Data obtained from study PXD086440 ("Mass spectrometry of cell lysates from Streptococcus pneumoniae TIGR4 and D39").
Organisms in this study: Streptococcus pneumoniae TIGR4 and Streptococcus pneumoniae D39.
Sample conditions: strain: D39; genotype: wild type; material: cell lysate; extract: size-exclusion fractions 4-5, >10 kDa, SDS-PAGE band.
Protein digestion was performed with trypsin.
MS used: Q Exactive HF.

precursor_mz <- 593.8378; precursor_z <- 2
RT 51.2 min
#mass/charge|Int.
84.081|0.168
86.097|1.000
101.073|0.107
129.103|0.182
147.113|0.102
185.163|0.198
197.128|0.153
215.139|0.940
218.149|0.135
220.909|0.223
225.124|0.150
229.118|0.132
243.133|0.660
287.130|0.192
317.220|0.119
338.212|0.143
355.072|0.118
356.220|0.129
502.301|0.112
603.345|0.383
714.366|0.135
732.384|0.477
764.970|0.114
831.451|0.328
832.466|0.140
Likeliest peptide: ELIVETGQVAK
Confidence in the match: 99%
Could also be: none found
Monoisotopic mass: 1185.6605 Da; Intensity explained: 81%; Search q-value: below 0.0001; Protein: Polyribonucleotide nucleotidyltransferase (pnp, Q04LT4); Species: Streptococcus pneumoniae; Order not shown by the fragments: E1-L2, G7-Q8
Peak identities: [(84.081, "imm. K-17"), (86.097, "imm. L/I"), (129.103, "y(1)-18"), (147.113, "y(1)"), (215.139, "a(2)"), (218.149, "y(2)"), (225.124, "b(2)-18"), (229.118, "VE internal"), (243.133, "b(2)"), (317.220, "y(3)"), (338.212, "b(3)-18"), (356.220, "b(3)"), (502.301, "y(5)"), (603.345, "y(6)"), (714.366, "y(7)-18"), (732.384, "y(7)"), (831.451, "y(8)")]